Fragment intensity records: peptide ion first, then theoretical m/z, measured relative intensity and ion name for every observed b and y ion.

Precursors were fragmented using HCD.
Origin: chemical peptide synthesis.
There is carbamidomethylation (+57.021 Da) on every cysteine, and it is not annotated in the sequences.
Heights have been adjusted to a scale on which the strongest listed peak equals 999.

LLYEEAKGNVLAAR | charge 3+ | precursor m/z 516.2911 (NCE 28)
175.119 [130] [y1]
215.642 [50] [y4++]
227.175 [500] [b2]
246.156 [150] [y2]
317.193 [270] [y3]
390.239 [70] [b3]
414.756 [100] [y8++]
430.277 [619] [y4]
450.275 [130] [y9++]
514.796 [90] [y10++]
519.281 [70] [b4]
529.346 [100] [y5]
579.317 [160] [y11++]
648.324 [60] [b5]
660.849 [999] [y12++]
717.391 [340] [y13++]
828.505 [90] [y8]
899.542 [170] [y9]
1028.585 [110] [y10]
1117.589 [60] [b10]

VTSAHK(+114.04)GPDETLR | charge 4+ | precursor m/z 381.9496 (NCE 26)
175.119 [230] [y1]
195.129 [70] [y3++]
201.123 [210] [b2]
288.203 [440] [y2]
365.690 [240] [y6++]
389.251 [829] [y3]
389.535 [30] [y9+++]
394.201 [120] [y7++]
398.209 [60] [b7++]
413.214 [40] [y10+++]
442.225 [360] [y11+++]
450.893 [300] [b12+++]
475.908 [999] [y12+++]
504.249 [20] [b9++]
515.270 [160] [y8++]
518.293 [500] [y4]
568.770 [20] [b10++]
583.799 [180] [y9++]
619.318 [310] [y10++]
633.320 [220] [y5]
662.834 [270] [y11++]
675.836 [10] [b12++]
713.358 [10] [y12++]
730.373 [120] [y6]
787.394 [180] [y7]
1029.532 [40] [y8]

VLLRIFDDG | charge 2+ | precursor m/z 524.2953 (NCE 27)
191.066 [330] [y2]
213.160 [749] [b2]
306.093 [180] [y3]
453.162 [50] [y4]
482.345 [130] [b4]
595.429 [160] [b5]
722.347 [160] [y6]
742.497 [190] [b6]
835.431 [999] [y7]
857.524 [240] [b7]
948.515 [200] [y8]

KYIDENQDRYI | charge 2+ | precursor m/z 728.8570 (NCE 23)
292.166 [510] [b2]
295.165 [106] [y2]
405.250 [510] [b3]
451.266 [531] [y3]
520.277 [765] [b4]
566.293 [212] [y4]
581.778 [446] [b9++]
649.319 [340] [b5]
663.310 [871] [b10++]
664.810 [191] [y10++]
694.352 [149] [y5]
763.362 [43] [b6]
808.395 [382] [y6]
891.421 [43] [b7]
937.437 [786] [y7]
1006.448 [297] [b8]
1052.464 [850] [y8]
1162.549 [21] [b9]
1165.548 [999] [y9]
1328.612 [637] [y10]

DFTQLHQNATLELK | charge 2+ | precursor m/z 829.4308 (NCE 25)
260.197 [400] [y2]
698.383 [599] [y12++]
742.352 [200] [b6]
771.917 [599] [y13++]
916.510 [400] [y8]
1053.569 [999] [y9]
1166.653 [400] [y10]
1398.665 [599] [b12]
1511.749 [200] [b13]

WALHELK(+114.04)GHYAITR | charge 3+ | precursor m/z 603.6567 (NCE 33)
175.119 [460] [y1]
258.124 [420] [b2]
276.167 [150] [y2]
371.208 [120] [b3]
380.709 [190] [y6++]
389.251 [230] [y3]
409.219 [90] [y7++]
460.288 [519] [y4]
508.267 [90] [b4]
530.288 [260] [y8++]
586.830 [230] [y9++]
623.351 [789] [y5]
651.352 [430] [y10++]
719.881 [999] [y11++]
750.393 [160] [b6]
760.410 [250] [y6]
776.423 [380] [y12++]
811.942 [170] [y13++]
817.432 [699] [y7]
1059.569 [180] [y8]
1301.696 [150] [y10]

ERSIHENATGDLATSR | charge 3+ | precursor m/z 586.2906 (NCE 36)
175.119 [130] [y1]
262.151 [40] [y2]
286.151 [40] [b2]
312.167 [619] [b5++]
363.199 [160] [y3]
373.183 [120] [b3]
376.688 [549] [b6++]
410.712 [50] [y8++]
433.709 [999] [b7++]
446.230 [30] [y9++]
469.228 [320] [b8++]
486.267 [500] [b4]
519.752 [40] [b9++]
547.320 [679] [y5]
605.776 [140] [b11++]
623.326 [539] [b5]
636.302 [20] [y12++]
662.347 [190] [y6]
719.368 [759] [y7]
752.369 [130] [b6]
820.416 [609] [y8]
866.411 [70] [b7]
891.453 [320] [y9]
937.449 [30] [b8]
1005.496 [250] [y10]
1134.539 [70] [y11]

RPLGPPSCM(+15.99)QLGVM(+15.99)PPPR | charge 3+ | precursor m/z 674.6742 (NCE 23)
233.642 [192] [y4++]
254.161 [38] [b2]
307.160 [77] [y5++]
367.245 [77] [b3]
369.224 [77] [y3]
424.267 [38] [b4]
441.747 [77] [y8++]
466.277 [615] [y4]
506.739 [115] [b9++]
570.768 [768] [b10++]
579.294 [77] [y10++]
613.313 [500] [y5]
627.310 [845] [b11++]
655.821 [307] [b12++]
659.309 [77] [y11++]
705.355 [346] [b13++]
712.381 [154] [y6]
769.403 [999] [y7]
778.873 [538] [b14++]
799.878 [38] [y14++]
828.389 [77] [y15++]
865.435 [115] [b8]
882.487 [269] [y8]
1010.545 [115] [y9]
1012.470 [77] [b9]
1140.529 [115] [b10]
1253.613 [77] [b11]
1556.738 [38] [b14]

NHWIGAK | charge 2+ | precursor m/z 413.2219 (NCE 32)
147.113 [589] [y1]
218.150 [160] [y2]
252.109 [999] [b2]
275.171 [529] [y3]
340.169 [20] [b6++]
356.200 [410] [y6++]
388.255 [340] [y4]
438.188 [380] [b3]
551.273 [20] [b4]
574.335 [589] [y5]
608.294 [130] [b5]
679.331 [30] [b6]
711.394 [50] [y6]

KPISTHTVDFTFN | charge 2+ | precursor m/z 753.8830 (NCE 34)
133.061 [619] [y1]
226.155 [180] [b2]
280.129 [639] [y2]
332.692 [50] [b6++]
339.239 [170] [b3]
381.177 [50] [y3]
383.216 [270] [b7++]
426.271 [60] [b4]
432.751 [100] [b8++]
490.264 [999] [b9++]
527.319 [90] [b5]
528.245 [40] [y4]
563.798 [290] [b10++]
614.322 [210] [b11++]
664.378 [180] [b6]
687.856 [40] [b12++]
765.425 [170] [b7]
864.494 [180] [b8]
979.521 [300] [b9]
1126.589 [170] [b10]
1227.637 [170] [b11]